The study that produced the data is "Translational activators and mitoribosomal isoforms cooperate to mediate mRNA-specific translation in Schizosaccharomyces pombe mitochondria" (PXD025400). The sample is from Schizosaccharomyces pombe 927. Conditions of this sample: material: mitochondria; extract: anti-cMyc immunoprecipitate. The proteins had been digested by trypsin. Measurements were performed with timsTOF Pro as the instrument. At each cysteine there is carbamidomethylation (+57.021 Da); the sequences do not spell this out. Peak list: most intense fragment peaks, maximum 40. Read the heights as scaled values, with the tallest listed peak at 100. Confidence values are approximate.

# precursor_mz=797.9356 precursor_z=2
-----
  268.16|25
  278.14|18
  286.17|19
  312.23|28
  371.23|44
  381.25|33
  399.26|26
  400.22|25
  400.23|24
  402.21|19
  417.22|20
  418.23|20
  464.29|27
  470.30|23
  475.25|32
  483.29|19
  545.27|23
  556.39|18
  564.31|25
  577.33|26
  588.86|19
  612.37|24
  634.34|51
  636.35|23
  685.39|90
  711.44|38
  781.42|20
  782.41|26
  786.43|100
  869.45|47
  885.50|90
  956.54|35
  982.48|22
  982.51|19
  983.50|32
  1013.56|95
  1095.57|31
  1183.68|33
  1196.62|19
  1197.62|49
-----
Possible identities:
1) AITITINSFGTELSK, probability 0.90
PTMs: none; Calculated mass: 1593.8614 Da; Precursor error: -3.0 ppm; Explained intensity: 18%; Backbone bonds with an ion: 6 of 14; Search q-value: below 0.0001; Organism: Schizosaccharomyces pombe; Precursor neutral mass: 1593.857 Da; Residues whose order the peaks leave open: A1-T3, N7-S8, G10-K15
Explained peaks: 634.34: y6+, 781.42: y7+, 982.48: y9+, 1095.57: y10+, 1196.62: y11+, 286.17: b3+, 399.26: b4+, 268.16: b3-H2O+, 381.25: b4-H2O+